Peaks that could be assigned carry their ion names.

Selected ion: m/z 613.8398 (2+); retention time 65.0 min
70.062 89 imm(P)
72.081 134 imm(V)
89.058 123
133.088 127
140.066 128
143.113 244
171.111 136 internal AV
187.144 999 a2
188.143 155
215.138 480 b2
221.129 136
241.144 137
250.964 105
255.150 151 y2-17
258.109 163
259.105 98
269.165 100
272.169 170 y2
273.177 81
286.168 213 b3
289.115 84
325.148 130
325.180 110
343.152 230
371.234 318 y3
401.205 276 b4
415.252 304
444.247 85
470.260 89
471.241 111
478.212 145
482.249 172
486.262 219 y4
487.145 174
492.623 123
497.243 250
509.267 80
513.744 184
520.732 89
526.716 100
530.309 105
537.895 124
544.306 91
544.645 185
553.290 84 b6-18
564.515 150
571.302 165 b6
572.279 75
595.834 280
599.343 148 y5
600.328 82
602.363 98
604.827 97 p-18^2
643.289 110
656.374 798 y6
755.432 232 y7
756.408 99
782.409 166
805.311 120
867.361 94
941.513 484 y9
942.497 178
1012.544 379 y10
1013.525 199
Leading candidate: TLADAVGLDVPR
Est. probability: 0.99
Not ruled out: n/a
Mass error: -1.3 ppm
Bonds covered: 9 of 11
Organism: Haloferax mediterranei
Precursor neutral mass: 1225.665 Da
Termini: one end was not made by the enzyme
Residues whose order the peaks leave open: T1-L2, P11-R12

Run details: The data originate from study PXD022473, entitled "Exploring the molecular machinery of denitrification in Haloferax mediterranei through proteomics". This one is from Haloferax mediterranei ATCC 33500. Experimental condition: strain: R-4 (ATCC 33500); material: membrane fraction (detergent micelles); genotype: wild type; treatment: anaerobic with 50 mM nitrate (denitrifying); time: 6 days anaerobic incubation; medium: 20% salt water with 0.5% yeast extract; extract: Triton X-100 solubilised membrane proteins; method: reversed-phase peptide LC, positive ESI QTOF, Auto MS/MS. Digestion of the proteins employed trypsin. MS/MS fragmentation: CID.